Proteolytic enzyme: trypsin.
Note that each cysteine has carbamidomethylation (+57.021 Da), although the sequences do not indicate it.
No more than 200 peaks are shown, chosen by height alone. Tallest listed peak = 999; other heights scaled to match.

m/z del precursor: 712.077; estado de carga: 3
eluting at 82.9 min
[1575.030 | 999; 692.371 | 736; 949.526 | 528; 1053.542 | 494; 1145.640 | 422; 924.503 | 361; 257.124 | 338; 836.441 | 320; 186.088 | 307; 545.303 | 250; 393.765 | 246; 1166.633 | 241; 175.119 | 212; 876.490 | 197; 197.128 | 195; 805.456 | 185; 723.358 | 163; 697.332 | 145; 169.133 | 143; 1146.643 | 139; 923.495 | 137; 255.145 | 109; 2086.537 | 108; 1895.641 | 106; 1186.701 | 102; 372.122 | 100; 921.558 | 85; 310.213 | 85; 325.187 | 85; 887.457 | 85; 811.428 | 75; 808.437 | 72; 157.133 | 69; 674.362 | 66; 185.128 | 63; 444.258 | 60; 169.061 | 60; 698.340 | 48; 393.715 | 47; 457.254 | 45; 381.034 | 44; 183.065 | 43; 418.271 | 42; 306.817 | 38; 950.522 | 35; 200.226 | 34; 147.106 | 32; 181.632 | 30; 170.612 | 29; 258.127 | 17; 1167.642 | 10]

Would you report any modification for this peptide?
The answer is no.

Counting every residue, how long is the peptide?
19 residues long.

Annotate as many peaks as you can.
y1 175.119, y2-NH3 255.145, int. LPV 310.213, int. PNI 325.187, y4 444.258, y5 545.303, y6-H2O 674.362, y6 692.371, b6 723.358, y7 805.456, b7 836.441, y8 876.490, b8 949.526, b8+i 950.522, b10 1145.640, b10+i 1146.643

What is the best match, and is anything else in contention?
IFNHPNILPVLAIFTATPR
Assignment confidence: 99%

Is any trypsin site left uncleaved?
No site was missed.